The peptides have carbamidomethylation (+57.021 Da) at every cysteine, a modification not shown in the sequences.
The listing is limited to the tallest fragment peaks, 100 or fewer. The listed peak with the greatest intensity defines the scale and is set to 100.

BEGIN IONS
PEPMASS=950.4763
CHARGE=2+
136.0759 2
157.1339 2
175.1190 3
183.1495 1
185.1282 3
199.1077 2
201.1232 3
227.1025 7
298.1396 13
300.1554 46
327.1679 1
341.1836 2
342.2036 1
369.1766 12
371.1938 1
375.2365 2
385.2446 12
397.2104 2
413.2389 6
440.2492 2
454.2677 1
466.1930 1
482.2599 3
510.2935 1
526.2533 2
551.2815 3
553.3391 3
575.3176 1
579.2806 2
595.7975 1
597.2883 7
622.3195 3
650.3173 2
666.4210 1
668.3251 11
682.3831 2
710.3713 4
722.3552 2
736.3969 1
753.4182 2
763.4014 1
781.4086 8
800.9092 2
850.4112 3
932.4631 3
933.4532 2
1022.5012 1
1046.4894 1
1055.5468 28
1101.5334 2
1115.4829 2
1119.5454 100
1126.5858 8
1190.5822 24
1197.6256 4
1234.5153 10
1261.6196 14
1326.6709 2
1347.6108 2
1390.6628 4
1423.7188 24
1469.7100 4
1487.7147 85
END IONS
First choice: LADLPEAAPATQM[+15.9949]AESIR - 0.99
Calculated mass: 1898.9408 Da
Mass error: -1.4 ppm
Intensity explained: 87%
Backbone bonds with an ion: 13 of 17
Protein match: Neurofilament heavy polypeptide isoform X2 (LOC104245078, A0A1U7Y745)
Residues: 277-294
Precursor neutral mass: 1898.938 Da
Annotated peaks: 1119.5454 [y10], 1487.7147 [y14], 300.1554 [b3], 1055.5468 [y10-64], 1190.5822 [y11], 1423.7188 [y14-64], 1261.6196 [y12], 298.1396 [int(PEA)], 369.1766 [int(PEAA)], 385.2446 [a4], 781.4086 [b8], 1126.5858 [y11-64], 227.1025 [int(PE)], 413.2389 [b4], 1390.6628 [y13], 710.3713 [b7], 1197.6256 [y12-64], 1469.7100 [y14-18], 185.1282 [b2], 175.1190 [y1], 850.4112 [y7], 201.1232 [int(SI)], 199.1077 [int(PE-28)], 722.3552 [y6], 1101.5334 [y10-18], 933.4532 [y8-18], 397.2104 [int(ADLP)], 800.9092 [y15^2+], 341.1836 [int(APAT)], 375.2365 [y3], 753.4182 [a8], 157.1339 [a2], 1326.6709 [y13-64], 1022.5012 [y9], 595.7975 [y11^2+], 763.4014 [b8-18], 575.3176 [y5], 510.2935 [b5]

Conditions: The biological material was derived from Nicotiana benthamiana. The protease here was trypsin. Processing: isotope clusters collapsed and converted to charge 1; other peaks left as measured.